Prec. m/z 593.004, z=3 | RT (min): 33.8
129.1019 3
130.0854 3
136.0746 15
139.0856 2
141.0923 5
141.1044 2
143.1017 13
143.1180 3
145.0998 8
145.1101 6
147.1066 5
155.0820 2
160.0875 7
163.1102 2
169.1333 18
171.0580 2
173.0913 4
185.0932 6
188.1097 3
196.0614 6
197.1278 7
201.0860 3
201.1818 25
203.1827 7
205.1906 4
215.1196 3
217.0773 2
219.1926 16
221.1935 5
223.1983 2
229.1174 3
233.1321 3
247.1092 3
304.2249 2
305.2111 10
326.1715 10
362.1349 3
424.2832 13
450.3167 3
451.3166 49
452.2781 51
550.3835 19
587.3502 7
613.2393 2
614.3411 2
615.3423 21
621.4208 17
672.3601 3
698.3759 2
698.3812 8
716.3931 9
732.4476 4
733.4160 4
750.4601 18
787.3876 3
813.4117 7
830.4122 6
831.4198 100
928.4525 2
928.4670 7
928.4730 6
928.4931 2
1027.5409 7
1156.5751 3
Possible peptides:
1) (+304.21)-FYTDPVEAVK(+304.21) (near certain)
Calculated mass: 1775.9919 Da | Backbone bonds with an ion: 9 of 9 | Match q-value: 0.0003 | Observed mass: 1775.990 Da | Order taken from the database: none
Peak identities:
136.07: imm. Y
169.13: internal PV-CO
173.09: internal EA-CO
197.13: internal PV
201.09: internal EA
229.12: internal VE
305.21: whole tag
326.17: internal PVE
424.28: a1
451.32: y1
452.28: b1
550.38: y2
587.35: a2
615.34: b2
621.42: y3
698.38: b3-H2O
716.39: b3
732.45: y4-H2O
750.46: y4
813.41: b4-H2O
831.42: b4
928.47: b5
1027.54: b6
1156.58: b7

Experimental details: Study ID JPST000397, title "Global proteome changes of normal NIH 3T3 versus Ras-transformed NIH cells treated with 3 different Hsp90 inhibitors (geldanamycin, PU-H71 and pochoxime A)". The sample is from Mus musculus. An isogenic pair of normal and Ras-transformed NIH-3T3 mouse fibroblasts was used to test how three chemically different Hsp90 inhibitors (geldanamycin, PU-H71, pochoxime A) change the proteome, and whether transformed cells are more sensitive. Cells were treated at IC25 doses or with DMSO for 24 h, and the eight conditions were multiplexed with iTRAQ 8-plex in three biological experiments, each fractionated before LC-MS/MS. Sample conditions: material: cultured fibroblast cells; time: 24 h treatment; medium: DMEM with 10% fetal bovine serum; mixed in run: normal NIH-3T3 and Ras-transformed NIH-3T3 cells treated with vehicle (DMSO), geldanamycin, PU-H71 or pochoxime A. Enzymatic digestion was performed using trypsin. Instrument of acquisition: TripleTOF 5600.